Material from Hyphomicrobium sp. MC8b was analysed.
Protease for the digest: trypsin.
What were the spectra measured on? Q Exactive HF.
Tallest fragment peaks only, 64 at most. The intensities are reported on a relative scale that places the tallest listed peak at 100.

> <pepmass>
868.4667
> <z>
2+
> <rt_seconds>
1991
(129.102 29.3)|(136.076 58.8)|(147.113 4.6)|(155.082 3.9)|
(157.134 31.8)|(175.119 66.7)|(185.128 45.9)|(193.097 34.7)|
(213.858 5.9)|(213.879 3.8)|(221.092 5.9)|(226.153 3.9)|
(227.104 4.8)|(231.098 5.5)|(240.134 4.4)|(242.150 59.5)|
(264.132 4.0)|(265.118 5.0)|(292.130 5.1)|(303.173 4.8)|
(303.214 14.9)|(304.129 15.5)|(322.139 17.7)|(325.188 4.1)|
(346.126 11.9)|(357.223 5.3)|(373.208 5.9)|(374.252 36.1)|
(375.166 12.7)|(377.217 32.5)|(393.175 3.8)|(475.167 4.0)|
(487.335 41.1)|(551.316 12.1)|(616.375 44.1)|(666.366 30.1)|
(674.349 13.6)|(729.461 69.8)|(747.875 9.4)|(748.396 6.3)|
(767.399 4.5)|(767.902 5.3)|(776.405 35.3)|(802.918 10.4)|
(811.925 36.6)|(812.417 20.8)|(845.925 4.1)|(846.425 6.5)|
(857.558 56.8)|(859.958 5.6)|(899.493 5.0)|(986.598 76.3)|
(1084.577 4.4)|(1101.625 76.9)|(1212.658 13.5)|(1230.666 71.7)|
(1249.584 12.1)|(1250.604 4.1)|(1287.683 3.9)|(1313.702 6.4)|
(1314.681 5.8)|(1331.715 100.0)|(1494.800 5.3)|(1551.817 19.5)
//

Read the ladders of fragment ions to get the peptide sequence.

Taking the precursor at m/z 868.4667 with its charge of 2+, we get a neutral mass of 1734.919 Da.

We read the y series from the C-terminus, starting from water plus a proton (19.018):
y1 175.119: +156.101 = R
y2 303.214: +128.095 = K
y3 374.252: +71.038 = A
y4 487.335: +113.083 = L/I
y5 616.375: +129.040 = E
y6 729.461: +113.086 = L/I
y7 857.558: +128.097 = K
y8 986.598: +129.040 = E
y9 1101.625: +115.027 = D
y10 1230.666: +129.041 = E
y11 1331.715: +101.049 = T
Subtracting the last y ion from MH+: 404.21 = a stretch of undetermined residues

We read the b series from the N-terminus, starting from a proton (1.007):
b2 185.128: +184.121 = a mass that would fit A + L/I
b3 242.150: +57.022 = G
b ion 1249.584: +1007.434 = a stretch of undetermined residues

b 242.150 plus y 1331.715 differs from the neutral mass plus two protons by 163.07 = Y

Reading, N- to C-terminus: [gap 184.121]GYTEDEKLELAKR (unresolved stretches are given as masses). L is written for L/I.

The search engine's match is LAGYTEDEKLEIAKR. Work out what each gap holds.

- LA: calculated 184.121, observed 184.121
Total: 1734.915 Da calculated, 1734.919 Da from the precursor.

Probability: 0.99
Peak labels: y11 = 1331.715; y9 = 1101.625; y8 = 986.598; y10 = 1230.666; y6 = 729.461; y1 = 175.119; b3 = 242.150; imm(Y) = 136.076; y7 = 857.558; b2 = 185.128; y5 = 616.375; y4 = 487.335; y14^2 = 811.925; y3 = 374.252; y13^2 = 776.405; int GY-CO = 193.097; a2 = 157.134; y11^2 = 666.366; int GYT = 322.139; int GYT-H2O = 304.129; y2 = 303.214; y10-H2O = 1212.658; b11 = 1249.584; y9^2 = 551.316; int TED = 346.126; y14-H2O^2 = 802.918; y11-H2O = 1313.702; int GY = 221.092; y11-NH3 = 1314.681; prec-NH3^2 = 859.958; int TE = 231.098; y3-NH3 = 357.223; y13-H2O^2+i = 767.902; int AGY = 292.130; int YT = 265.118; y13-H2O^2 = 767.399; int TEDE = 475.167; int AGYT = 393.175